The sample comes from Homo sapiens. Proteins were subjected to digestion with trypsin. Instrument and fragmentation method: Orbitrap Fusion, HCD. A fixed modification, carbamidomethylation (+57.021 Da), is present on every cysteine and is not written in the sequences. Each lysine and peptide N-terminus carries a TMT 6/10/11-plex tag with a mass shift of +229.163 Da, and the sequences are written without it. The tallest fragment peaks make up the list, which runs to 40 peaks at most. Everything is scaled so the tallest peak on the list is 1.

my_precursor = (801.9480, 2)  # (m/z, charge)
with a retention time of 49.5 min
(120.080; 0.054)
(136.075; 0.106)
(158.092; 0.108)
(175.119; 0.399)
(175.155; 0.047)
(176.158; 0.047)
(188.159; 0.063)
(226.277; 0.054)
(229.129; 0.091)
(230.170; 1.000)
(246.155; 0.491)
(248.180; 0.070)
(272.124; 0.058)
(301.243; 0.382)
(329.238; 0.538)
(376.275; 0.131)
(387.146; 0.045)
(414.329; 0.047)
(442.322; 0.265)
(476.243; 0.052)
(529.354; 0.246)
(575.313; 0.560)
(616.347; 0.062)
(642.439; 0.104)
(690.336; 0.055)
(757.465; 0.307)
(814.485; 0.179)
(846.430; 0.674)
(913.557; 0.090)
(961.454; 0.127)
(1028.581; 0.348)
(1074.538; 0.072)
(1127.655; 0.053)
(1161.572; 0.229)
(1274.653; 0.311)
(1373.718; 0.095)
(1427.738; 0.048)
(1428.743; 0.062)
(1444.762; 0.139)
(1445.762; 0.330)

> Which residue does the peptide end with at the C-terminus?
The residue is arginine (R).

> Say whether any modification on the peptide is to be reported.
Yes, specifically deamidation on N5.

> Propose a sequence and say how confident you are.
- VLSIN(deam)GVDVTEAR, 99%

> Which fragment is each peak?
- 230.170: intact tag
- 846.430: y8
- 575.313: y5
- 329.238: b1
- 246.155: y2
- 175.119: y1
- 301.243: a1
- 1028.581: b8
- 1274.653: y12
- 757.465: b5
- 442.322: b2
- 529.354: b3
- 1161.572: y11
- 814.485: b6
- 961.454: y9
- 158.092: y1-NH3
- 642.439: b4
- 229.129: y2-NH3
- 913.557: b7
- 1074.538: y10
- 272.124: internal N(deam)GV
- 690.336: y6
- 1127.655: b9
- 476.243: y4
- 414.329: a2

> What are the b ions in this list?
b1, b2, b3, b4, b5, b6, b7, b8 and b9.

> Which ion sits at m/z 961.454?
For m/z 961.454, the assignment is y9: the last 9 residues (NGVDVTEAR), charge 1+.

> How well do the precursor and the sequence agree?
The m/z calculates to 801.9486, so the error is -0.8 ppm.

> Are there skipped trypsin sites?
No, none.